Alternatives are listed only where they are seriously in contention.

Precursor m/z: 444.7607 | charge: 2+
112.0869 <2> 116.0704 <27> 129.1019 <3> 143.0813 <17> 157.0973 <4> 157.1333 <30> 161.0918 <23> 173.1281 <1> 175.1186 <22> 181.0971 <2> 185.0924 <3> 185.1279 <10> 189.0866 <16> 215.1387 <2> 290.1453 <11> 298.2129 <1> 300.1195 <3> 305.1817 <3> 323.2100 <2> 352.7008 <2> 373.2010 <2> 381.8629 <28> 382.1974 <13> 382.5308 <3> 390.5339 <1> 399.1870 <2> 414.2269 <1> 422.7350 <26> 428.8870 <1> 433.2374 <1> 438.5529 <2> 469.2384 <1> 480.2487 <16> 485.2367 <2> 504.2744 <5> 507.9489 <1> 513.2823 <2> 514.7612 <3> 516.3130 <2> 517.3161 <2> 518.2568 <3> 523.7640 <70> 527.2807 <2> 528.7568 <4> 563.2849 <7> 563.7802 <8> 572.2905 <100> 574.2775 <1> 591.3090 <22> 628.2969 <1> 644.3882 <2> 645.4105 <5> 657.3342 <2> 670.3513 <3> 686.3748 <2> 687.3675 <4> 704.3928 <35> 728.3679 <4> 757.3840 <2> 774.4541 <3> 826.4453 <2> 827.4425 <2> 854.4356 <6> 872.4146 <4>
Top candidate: AILSAQSAK
Confidence in the match: confident, 99%
Competing matches: none found
Calculated monoisotopic mass: 887.5076 Da | Precursor mass error: -0.9 ppm | Matched intensity: 20% | Bonds covered: 5 of 8 | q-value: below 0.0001 | Protein match: Efflux transporter, RND family, MFP subunit (Amuc_2041, B2UP80) | Residues: 309-317 | Organism: Akkermansia muciniphila | Residues whose order the peaks leave open: A1-I2, S7-K9
Fragment annotation:
m/z 305.18: y3
m/z 433.24: y4
m/z 504.27: y5
m/z 591.31: y6
m/z 704.39: y7
m/z 352.70: y7^2
m/z 185.13: b2
m/z 298.21: b3
m/z 129.10: y1-18
m/z 574.28: y6-17
m/z 686.37: y7-18
m/z 687.37: y7-17
m/z 157.13: a2

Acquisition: Origin (species): Akkermansia muciniphila ATCC BAA-835. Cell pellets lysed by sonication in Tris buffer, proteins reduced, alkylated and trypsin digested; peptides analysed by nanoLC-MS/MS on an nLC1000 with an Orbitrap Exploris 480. Conditions of this sample: strain: MucT (ATCC BAA-835); material: cells; medium: basal medium; treatment: vehicle control; time: 21 h. Protease: trypsin. The instrument in this experiment was Orbitrap Exploris 480; ions were fragmented by HCD.